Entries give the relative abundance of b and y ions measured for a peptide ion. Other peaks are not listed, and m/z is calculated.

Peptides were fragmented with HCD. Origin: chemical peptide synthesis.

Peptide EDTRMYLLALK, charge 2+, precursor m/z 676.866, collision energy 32
147.113 55 y_1
245.077 1 b_2
260.197 41 y_2
331.234 22 y_3
398.668 4 b_6^2
444.318 10 y_4
455.210 11 b_7^2
502.226 3 b_4
511.752 9 b_8^2
547.271 4 b_9^2
554.831 100 y_9^2
557.402 3 y_5
612.344 4 y_10^2
633.266 2 b_5
720.465 3 y_6
796.329 13 b_6
851.506 3 y_7
909.413 44 b_7
1022.498 40 b_8
1093.535 76 b_9
1206.619 26 b_10

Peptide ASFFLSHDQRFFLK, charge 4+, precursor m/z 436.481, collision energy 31
147.113 39 y_1
159.076 26 b_2
260.197 18 y_2
393.209 2 y_9^3
407.265 3 y_3
419.750 34 y_6^2
430.903 2 y_10^3
446.219 2 b_11^3
453.213 9 b_4
477.264 3 y_7^2
479.926 8 y_11^3
545.793 49 y_8^2
554.334 3 y_4
589.309 100 y_9^2
645.851 80 y_10^2
719.385 71 y_11^2
838.493 32 y_6
953.520 28 y_7
1090.579 6 y_8
1177.611 12 y_9

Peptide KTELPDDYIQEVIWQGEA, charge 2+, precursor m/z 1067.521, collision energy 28
219.098 4 y_2
230.150 3 b_2
276.119 5 y_3
359.193 7 b_3
404.178 69 y_4
472.277 56 b_4
538.269 2 b_9^2
569.329 2 b_5
590.257 100 y_5
602.298 10 b_10^2
666.820 62 b_11^2
684.356 8 b_6
703.341 20 y_6
716.354 44 b_12^2
772.896 18 b_13^2
799.383 17 b_7
802.409 6 y_7
865.935 24 b_14^2
929.965 9 b_15^2
931.452 4 y_8
958.475 18 b_16^2
962.447 16 b_8
1022.997 4 b_17^2
1059.510 9 y_9
1075.531 36 b_9
1203.589 15 b_10
1332.632 15 b_11
1431.700 23 b_12
1544.784 20 b_13

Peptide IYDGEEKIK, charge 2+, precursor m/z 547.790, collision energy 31
147.113 5 y_1
260.197 3 y_2
277.155 14 b_2
352.203 1 y_6^2
388.292 6 y_3
392.182 5 b_3
409.716 3 y_7^2
491.248 18 y_8^2
517.334 7 y_4
646.377 2 y_5
703.398 31 y_6
707.288 1 b_6
818.425 100 y_7
835.383 8 b_7
948.467 3 b_8
981.489 51 y_8

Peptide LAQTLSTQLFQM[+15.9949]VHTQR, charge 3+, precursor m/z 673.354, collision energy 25
175.119 15 y_1
185.128 26 b_2
303.178 2 y_2
313.187 21 b_3
394.198 2 y_6^2
404.225 7 y_3
414.235 14 b_4
458.227 5 y_7^2
527.319 10 b_5
531.761 14 y_8^2
541.284 13 y_4
588.303 14 y_9^2
614.351 2 b_6
640.353 5 y_5
652.332 16 y_10^2
702.856 32 y_11^2
746.372 100 y_12^2
787.388 5 y_6
802.914 44 y_13^2
853.438 81 y_14^2
858.443 2 b_15^2
915.447 9 y_7
917.467 32 y_15^2
952.986 13 y_16^2
956.541 1 b_9
1062.515 7 y_8
1175.599 2 y_9

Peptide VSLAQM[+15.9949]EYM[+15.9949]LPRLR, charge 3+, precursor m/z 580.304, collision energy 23
187.108 20 b_2
300.192 9 b_3
371.229 13 b_4
482.773 7 y_7^2
499.287 4 b_5
547.295 40 y_8^2
620.812 38 y_9^2
684.842 69 y_10^2
720.360 100 y_11^2
776.902 58 y_12^2
820.418 53 y_13^2

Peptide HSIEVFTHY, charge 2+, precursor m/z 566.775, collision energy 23
182.081 7 y_1
225.098 55 b_2
319.140 37 y_2
338.182 11 b_3
420.188 14 y_3
467.225 45 b_4
476.238 100 b_8^2
566.293 26 b_5
666.325 14 y_5
713.362 16 b_6
795.367 24 y_6
814.409 42 b_7
908.451 54 y_7
995.483 65 y_8

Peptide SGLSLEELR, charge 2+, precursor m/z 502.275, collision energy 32
145.061 6 b_2
175.119 6 y_1
258.145 12 b_3
288.203 13 y_2
330.190 1 y_5^2
345.177 5 b_4
417.246 10 y_3
546.288 34 y_4
659.372 35 y_5
746.404 100 y_6
859.488 6 y_7
916.510 3 y_8

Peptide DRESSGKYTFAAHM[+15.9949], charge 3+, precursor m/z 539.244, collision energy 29
166.053 73 y_1
272.135 4 b_2
296.631 3 y_5^2
303.112 42 y_2
347.155 7 y_6^2
374.149 22 y_3
380.683 22 b_7^2
401.178 6 b_3
428.687 17 y_7^2
445.186 48 y_4
462.215 91 b_8^2
488.210 9 b_4
492.734 6 y_8^2
512.738 45 b_9^2
521.245 4 y_9^2
575.242 28 b_5
586.273 10 b_10^2
592.255 85 y_5
621.791 11 b_11^2
632.263 90 b_6
657.310 28 b_12^2
693.302 100 y_6
725.839 70 b_13^2
760.358 82 b_7
856.366 50 y_7
923.422 5 b_8
1313.612 3 b_12

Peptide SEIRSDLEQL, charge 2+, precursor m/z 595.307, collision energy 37
132.102 15 y_1
217.082 11 b_2
260.160 4 y_2
330.166 2 b_3
344.667 3 b_6^2
486.267 7 b_4
573.299 3 b_5
688.326 100 b_6
801.410 40 b_7
860.447 2 y_7
930.453 47 b_8
973.531 2 y_8
1058.511 7 b_9

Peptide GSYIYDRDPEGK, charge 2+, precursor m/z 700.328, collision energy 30
147.113 20 y_1
204.134 54 y_2
308.124 24 b_3
421.208 9 b_4
430.230 84 y_4
546.770 12 y_9^2
628.301 13 y_10^2
701.358 14 y_6
816.385 16 y_7
970.427 100 b_8
979.448 75 y_8
1092.532 20 y_9
1196.522 25 b_10

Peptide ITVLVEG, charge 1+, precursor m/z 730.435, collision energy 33
205.082 11 y_2
215.139 25 b_2
304.150 11 y_3
314.207 100 b_3
417.234 4 y_4
427.292 55 b_4
526.360 8 b_5

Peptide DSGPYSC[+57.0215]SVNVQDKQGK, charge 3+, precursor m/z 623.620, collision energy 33
147.113 9 y_1
203.066 14 b_2
204.134 19 y_2
230.648 2 y_4^2
332.193 15 y_3
352.190 2 y_6^2
357.140 3 b_4
401.725 2 y_7^2
458.746 9 y_8^2
460.288 27 y_4
508.280 3 y_9^2
520.204 2 b_5
551.796 19 y_10^2
575.315 26 y_5
607.236 2 b_6
631.812 33 y_11^2
675.328 100 y_12^2
703.373 34 y_6
756.859 59 y_13^2
802.442 19 y_7
805.386 31 y_14^2
833.896 23 y_15^2
916.485 48 y_8
1015.553 12 y_9
1102.585 22 y_10
1262.616 6 y_11
1349.648 7 y_12